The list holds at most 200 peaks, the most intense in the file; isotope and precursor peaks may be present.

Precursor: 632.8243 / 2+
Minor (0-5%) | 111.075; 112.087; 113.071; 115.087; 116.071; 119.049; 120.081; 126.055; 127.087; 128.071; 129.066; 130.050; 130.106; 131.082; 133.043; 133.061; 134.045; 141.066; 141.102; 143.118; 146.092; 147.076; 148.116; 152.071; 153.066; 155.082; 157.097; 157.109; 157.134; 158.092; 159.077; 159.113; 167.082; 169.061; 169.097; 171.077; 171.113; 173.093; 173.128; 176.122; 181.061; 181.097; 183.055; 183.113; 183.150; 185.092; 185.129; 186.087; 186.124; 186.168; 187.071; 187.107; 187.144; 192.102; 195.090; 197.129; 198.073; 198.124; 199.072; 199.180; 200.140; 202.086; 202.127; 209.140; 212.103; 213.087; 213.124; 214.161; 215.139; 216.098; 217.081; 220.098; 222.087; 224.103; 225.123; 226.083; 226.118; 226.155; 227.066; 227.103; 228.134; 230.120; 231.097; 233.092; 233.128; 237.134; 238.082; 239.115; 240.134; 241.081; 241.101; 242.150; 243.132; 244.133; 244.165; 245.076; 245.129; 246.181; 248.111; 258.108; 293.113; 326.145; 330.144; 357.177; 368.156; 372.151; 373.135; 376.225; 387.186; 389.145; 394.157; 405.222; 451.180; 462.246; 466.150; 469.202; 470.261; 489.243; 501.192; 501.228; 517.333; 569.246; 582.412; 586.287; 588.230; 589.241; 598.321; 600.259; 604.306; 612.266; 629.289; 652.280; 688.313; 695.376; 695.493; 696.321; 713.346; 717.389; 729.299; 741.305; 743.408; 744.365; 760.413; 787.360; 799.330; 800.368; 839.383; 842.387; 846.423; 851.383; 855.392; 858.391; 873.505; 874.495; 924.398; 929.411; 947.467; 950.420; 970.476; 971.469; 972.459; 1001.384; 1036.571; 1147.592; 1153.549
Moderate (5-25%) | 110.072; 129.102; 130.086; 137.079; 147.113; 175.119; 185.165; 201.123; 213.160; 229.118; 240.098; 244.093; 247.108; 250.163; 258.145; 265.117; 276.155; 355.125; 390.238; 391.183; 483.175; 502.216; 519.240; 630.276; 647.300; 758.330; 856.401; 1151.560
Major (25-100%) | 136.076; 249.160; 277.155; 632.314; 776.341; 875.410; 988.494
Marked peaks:
147.113 y1 +K
276.155 y2 +E
391.183 y3 +D
519.240 y4 +Q
647.300 y5 +Q
776.341 y6 +E
875.410 y7 +V
988.494 y8 +L
1151.560 y9 +Y
277.155 b2 +IY
390.238 b3 +L
129.102 y1-H2O
130.086 y1-NH3
258.145 y2-H2O
501.228 y4-H2O
502.216 y4-NH3
629.289 y5-H2O
630.276 y5-NH3
758.330 y6-H2O
858.391 y7-NH3
970.476 y8-H2O
972.459 b8-NH3
249.160 a2
185.165 internal LV-CO
201.123 internal VE-CO
213.160 internal LV
216.098 internal QD-CO
217.081 internal DE-CO
227.066 internal DE-H2O
229.118 internal VE
240.098 internal EQ-H2O
244.093 internal QD
245.076 internal DE
258.108 internal EQ
355.125 internal QDE-H2O
357.177 internal VEQ
372.151 internal QQD
373.135 internal QDE
376.225 internal YLV
470.261 internal LVEQ
501.192 internal EQQD
136.076 imm. Y
130.106 y1-H2O iso1
137.079 imm. Y iso1
148.116 y1 iso1
186.168 internal LV-CO iso1
202.127 internal VE-CO iso1
214.161 internal LV iso1
230.120 internal VE iso1
241.101 internal EQ-H2O iso1
250.163 a2 iso1
Peptide: IYLVEQQDEK
Estimated probability: 99%
PTMs: none
Formula: C56H89N13O20
Explained intensity: 67%
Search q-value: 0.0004
Precursor neutral mass: 1263.634 Da
Residues whose order the peaks leave open: none

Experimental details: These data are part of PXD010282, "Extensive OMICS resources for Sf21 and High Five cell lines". Organisms in this study: Spodoptera frugiperda and Trichoplusia ni. The sample: strain: Sf21; material: cells; extract: tryptic peptides, high pH reversed-phase prefractionated; method: MaxQuant Andromeda peak list, HCD FTMS. Enzyme used for proteolysis: trypsin. Charge deconvolution was applied to those fragments whose charge was readable.